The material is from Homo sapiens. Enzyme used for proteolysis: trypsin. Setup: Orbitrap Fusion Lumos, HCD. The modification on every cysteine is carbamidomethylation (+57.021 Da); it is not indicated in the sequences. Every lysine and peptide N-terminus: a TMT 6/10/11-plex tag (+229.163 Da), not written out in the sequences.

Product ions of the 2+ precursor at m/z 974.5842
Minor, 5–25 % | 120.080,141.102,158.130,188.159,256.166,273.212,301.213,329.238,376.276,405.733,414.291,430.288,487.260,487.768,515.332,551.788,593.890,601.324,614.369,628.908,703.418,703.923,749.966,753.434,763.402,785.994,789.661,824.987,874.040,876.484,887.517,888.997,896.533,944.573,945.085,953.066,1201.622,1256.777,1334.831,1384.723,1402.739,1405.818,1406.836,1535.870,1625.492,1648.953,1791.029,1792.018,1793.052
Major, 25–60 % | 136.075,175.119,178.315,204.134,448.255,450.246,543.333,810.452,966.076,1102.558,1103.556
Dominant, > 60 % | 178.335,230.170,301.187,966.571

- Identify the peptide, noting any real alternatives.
  #1 ALEATKLAIEAGFR [near certain]

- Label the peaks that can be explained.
  175.119 is y1, 450.246 is y4, 763.402 is y7, 876.484 is y8, 1405.818 is y11, 703.418 is y11++, 301.213 is b1, 414.291 is b2, 543.333 is b3, 614.369 is b4, 1256.777 is b8, 628.908 is b8++, 749.966 is b10++, 887.517 is b13++, 273.212 is a1, 515.332 is a3, 966.076 is parent-NH3++, 120.080 is imm F, 230.170 is tag ion, 966.571 is parent-NH3++ 13C

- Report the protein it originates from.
  Aldo-keto reductase family 1 member C1 (AKR1C1, Q04828), residues 34 to 47.

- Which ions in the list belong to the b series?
  b1, b2, b3, b4, b8, b10 and b13.